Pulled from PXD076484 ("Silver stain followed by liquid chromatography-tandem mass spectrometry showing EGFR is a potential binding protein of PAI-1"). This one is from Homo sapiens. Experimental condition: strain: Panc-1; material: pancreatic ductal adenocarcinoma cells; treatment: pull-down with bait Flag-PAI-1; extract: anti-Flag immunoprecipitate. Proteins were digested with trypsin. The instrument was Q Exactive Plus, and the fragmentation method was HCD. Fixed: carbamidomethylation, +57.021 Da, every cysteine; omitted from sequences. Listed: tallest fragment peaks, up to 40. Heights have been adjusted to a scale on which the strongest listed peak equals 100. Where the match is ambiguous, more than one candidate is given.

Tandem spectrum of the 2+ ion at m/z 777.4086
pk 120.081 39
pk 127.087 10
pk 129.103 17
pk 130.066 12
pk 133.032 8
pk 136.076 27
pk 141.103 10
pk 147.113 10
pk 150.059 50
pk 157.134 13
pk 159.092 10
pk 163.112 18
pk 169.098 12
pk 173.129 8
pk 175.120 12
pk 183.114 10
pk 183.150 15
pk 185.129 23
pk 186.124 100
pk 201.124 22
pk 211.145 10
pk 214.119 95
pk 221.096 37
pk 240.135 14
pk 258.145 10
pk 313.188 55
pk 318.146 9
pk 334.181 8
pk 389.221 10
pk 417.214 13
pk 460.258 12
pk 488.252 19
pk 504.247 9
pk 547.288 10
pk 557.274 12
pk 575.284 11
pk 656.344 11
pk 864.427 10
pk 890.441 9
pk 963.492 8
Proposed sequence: NVVFSPYGVASVLAM (99%)
Mods: none
Explained intensity: 71%
Bonds covered: 9 of 14
Protein match: Plasminogen activator inhibitor 1 (SERPINE1, P05121)
Location: 54-68
Protein's organism: Homo sapiens
Observed mass: 1552.803 Da
Stretches of unproven order: N1-V2, P6-G8, A10-V12
Annotated peaks: 150.059 is y1+; 221.096 is y2+; 334.181 is y3+; 214.119 is b2+; 313.188 is b3+; 460.258 is b4+; 547.288 is b5+; 864.427 is b8+; 963.492 is b9+; 186.124 is a2+; 157.134 is internal-LA-CO; 185.129 is internal-LA; 240.135 is internal-VAS-H2O; 258.145 is internal-VAS; 318.146 is internal-PYG; 417.214 is internal-PYGV; 488.252 is internal-PYGVA; 575.284 is internal-PYGVAS; 120.081 is imm(F); 136.076 is imm(Y)